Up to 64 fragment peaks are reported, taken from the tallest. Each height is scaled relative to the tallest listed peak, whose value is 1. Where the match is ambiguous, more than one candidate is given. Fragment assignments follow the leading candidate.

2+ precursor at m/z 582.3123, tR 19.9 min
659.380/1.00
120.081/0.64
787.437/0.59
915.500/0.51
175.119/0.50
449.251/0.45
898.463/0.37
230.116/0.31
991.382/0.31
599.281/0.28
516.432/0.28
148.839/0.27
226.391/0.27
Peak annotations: [(120.081, "imm F"), (175.119, "y1"), (449.251, "y8-H2O^2"), (659.380, "y6"), (787.437, "y7"), (898.463, "y8-NH3"), (915.500, "y8")]
Interpretation: FTQQGQVTVR
P(correct): 90%
Next best: none close
Mods: none | Theoretical neutral mass: 1162.6095 Da | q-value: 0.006 | Source protein: Aerobic respiration control sensor protein ArcB (arcB, P58363) | Protein's organism: Escherichia coli | Precursor neutral mass: 1162.610 Da | Order not fixed by the main ion series: F1-T2, G5-V9

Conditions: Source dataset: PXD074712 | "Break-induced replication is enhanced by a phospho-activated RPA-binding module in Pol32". Organisms in this study: Escherichia coli and Saccharomyces cerevisiae. Protease used: trypsin. The measurements used Orbitrap Exploris 480 as the mass spectrometer and HCD for fragmentation.